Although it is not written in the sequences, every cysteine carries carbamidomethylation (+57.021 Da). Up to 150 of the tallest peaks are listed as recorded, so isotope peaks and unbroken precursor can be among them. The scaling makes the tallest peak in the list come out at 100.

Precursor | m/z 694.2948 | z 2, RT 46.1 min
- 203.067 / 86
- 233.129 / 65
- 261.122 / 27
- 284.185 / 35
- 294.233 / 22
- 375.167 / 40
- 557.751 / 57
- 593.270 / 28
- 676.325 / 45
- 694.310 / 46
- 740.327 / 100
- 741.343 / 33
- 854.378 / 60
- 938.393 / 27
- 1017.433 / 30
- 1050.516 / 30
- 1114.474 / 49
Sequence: SDAPYNPDYAM(+15.99)K (confidence 0.90)
Modified residues: oxidation on M11; Chemical formula: C60H86N14O22S; Calculated mass: 1386.5762 Da; Mass error: -0.8 ppm; Backbone bonds with an ion: 5 of 11; Source protein: Ammonium transporter Rh type B (BV898_08631, A0A1W0WPW2); Position in protein: 62-73; Order not shown by the fragments: S1-D2, P7-K12
Annotation: 203.07 = b2, 233.13 = internal PY-CO, 261.12 = internal PY, 375.17 = internal PYN, 557.75 = y9++, 593.27 = y10++, 740.33 = y6, 854.38 = y7, 1017.43 = y8, 1114.47 = y9

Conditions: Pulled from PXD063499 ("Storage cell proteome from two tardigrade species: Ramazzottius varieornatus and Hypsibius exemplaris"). The study's record names Ramazzottius varieornatus and Hypsibius exemplaris. Sample conditions: material: storage cells; treatment: starved 48 h. enzyme=trypsin. Acquisition details: instrument Orbitrap Exploris 480, fragmentation HCD.